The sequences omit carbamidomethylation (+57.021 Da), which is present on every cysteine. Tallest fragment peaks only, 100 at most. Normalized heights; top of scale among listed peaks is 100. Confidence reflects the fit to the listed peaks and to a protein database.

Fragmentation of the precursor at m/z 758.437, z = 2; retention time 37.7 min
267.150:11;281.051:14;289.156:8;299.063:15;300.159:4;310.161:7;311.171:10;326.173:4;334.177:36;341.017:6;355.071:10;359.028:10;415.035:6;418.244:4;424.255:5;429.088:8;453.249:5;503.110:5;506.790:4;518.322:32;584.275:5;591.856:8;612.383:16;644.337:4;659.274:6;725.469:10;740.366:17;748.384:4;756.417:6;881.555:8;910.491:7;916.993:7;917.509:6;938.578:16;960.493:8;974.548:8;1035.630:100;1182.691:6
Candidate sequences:
#1 SVFFPGGVLPLAVGR - very likely
Mods: none
Explained intensity: 56%
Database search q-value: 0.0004
Precursor neutral mass: 1514.859 Da
Order not shown by the fragments: S1-F3, G7-V8, P10-R15
Annotated peaks:
612.383  y(6)
725.469  y(7)
881.555  y(9)
938.578  y(10)
1035.630  y(11)
518.322  y(11)^2+
1182.691  y(12)
591.856  y(12)^2+
334.177  b(3)
311.171  internal-PGGV
424.255  internal-PGGVL

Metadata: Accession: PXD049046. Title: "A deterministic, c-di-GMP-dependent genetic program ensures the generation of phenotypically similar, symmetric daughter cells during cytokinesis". Sample origin: Myxococcus xanthus. Recorded for this sample: material: cells; treatment: biotin 100 µM and cephalexin 35 µg/ml; time: 4 h; medium: 1% CTT liquid medium; extract: streptavidin enrichment of biotinylated proteins, on-bead tryptic digest. Enzyme used for proteolysis: trypsin. Run on Orbitrap Exploris 480, fragmented with HCD.